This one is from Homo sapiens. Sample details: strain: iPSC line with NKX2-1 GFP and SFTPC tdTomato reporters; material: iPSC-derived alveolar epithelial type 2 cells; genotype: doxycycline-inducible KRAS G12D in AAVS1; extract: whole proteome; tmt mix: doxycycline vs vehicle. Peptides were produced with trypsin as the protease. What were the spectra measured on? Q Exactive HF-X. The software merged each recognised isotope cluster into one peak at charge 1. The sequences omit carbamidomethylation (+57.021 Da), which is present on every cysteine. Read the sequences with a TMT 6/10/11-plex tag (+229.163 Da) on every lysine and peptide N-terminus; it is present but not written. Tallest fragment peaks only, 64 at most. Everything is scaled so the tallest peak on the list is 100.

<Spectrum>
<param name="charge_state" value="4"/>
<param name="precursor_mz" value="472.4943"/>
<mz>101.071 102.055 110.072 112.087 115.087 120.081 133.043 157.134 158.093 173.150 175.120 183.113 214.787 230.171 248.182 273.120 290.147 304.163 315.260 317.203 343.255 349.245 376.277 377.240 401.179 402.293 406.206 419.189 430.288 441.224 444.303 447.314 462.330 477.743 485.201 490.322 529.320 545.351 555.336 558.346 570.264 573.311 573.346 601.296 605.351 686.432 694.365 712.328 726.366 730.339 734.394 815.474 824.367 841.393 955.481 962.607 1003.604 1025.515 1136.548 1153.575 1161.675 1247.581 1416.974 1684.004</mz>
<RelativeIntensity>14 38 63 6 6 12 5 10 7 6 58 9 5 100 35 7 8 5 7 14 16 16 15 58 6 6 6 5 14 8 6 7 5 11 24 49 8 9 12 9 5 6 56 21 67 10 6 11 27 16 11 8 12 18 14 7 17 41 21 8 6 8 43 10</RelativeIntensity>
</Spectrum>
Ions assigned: [(175.120, "y_1"), (304.163, "y_2"), (441.224, "y_3"), (570.264, "y_4"), (726.366, "y_5"), (841.393, "y_6"), (477.743, "y_7++"), (1025.515, "y_8"), (1153.575, "y_9"), (377.240, "b_1"), (490.322, "b_2"), (605.351, "b_3"), (734.394, "b_4"), (158.093, "y_1-NH3"), (824.367, "y_6-NH3"), (1136.548, "y_9-NH3"), (349.245, "a_1"), (462.330, "a_2"), (401.179, "int. DRE"), (101.071, "immonium Q"), (102.055, "immonium E"), (110.072, "immonium H"), (112.087, "immonium R-NH3"), (120.081, "immonium F"), (230.171, "tag ion")]
Matches:
  FLDEQAIDREHER (confidence 99%)
Elemental formula: C78[13C]4H128N23[15N]O27; Monoisotopic mass: 1885.9485 Da; Bond coverage: 12 of 12; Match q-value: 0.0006; From protein: A-kinase anchor protein 9 (AKAP9, Q99996); Measured neutral mass: 1885.948 Da